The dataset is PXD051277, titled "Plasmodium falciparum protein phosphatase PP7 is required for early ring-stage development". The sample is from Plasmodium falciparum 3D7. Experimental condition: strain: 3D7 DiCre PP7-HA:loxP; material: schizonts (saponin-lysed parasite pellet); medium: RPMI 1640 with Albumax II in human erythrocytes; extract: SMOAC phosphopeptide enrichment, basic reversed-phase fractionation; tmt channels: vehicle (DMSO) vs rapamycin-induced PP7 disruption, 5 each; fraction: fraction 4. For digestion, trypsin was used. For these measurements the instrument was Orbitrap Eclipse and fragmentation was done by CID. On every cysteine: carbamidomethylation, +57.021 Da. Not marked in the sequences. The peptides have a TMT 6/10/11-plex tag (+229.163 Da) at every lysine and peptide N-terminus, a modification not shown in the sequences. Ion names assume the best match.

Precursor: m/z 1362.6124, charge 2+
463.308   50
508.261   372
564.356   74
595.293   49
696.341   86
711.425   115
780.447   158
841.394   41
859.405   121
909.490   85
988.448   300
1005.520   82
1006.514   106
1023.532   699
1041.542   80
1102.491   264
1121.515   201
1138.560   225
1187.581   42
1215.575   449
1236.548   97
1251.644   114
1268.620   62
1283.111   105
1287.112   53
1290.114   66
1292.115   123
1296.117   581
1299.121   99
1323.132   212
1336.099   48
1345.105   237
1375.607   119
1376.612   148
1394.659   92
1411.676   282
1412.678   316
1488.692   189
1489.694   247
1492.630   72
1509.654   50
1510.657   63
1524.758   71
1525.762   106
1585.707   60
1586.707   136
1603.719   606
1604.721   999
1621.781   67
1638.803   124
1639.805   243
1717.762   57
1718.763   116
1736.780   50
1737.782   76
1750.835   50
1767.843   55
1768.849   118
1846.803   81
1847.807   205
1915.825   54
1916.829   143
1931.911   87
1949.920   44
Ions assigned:
463.308 → y2
564.356 → y3
711.425 → y4
1121.515 → y7
1236.548 → y8
1509.654 → y10
1736.780 → y12
508.261 → b2
595.293 → b3
696.341 → b4
859.405 → b5
988.448 → b6
1102.491 → b7
1215.575 → b8
1375.607 → b9
1488.692 → b10
1603.719 → b11
1717.762 → b12
1846.803 → b13
780.447 → y5-H3PO4
909.490 → y6-H3PO4
1023.532 → y7-H3PO4
1138.560 → y8-H3PO4
1251.644 → y9-H3PO4
1411.676 → y10-H3PO4
1492.630 → y10-NH3
1524.758 → y11-H3PO4
1604.721 → y11-H2O
1638.803 → y12-H3PO4
1718.763 → y12-H2O
1767.843 → y13-H3PO4
1847.807 → y13-H2O
841.394 → b5-H2O
1585.707 → b11-H2O
1915.825 → b14-H3PO4
1187.581 → a8
1376.612 → b9 isotope
1412.678 → y10-H3PO4 isotope
1489.694 → b10 isotope
1510.657 → y10 isotope
1525.762 → y11-H3PO4 isotope
1639.805 → y12-H3PO4 isotope
1737.782 → y12 isotope
Top hit: YDSTYENICIDNES[+79.9663]FTSK (0.99)
Mods: phosphorylation on S14 | Backbone bonds with an ion: 15 of 17 | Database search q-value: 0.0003 | Organism: Plasmodium falciparum | Measured neutral mass: 2723.210 Da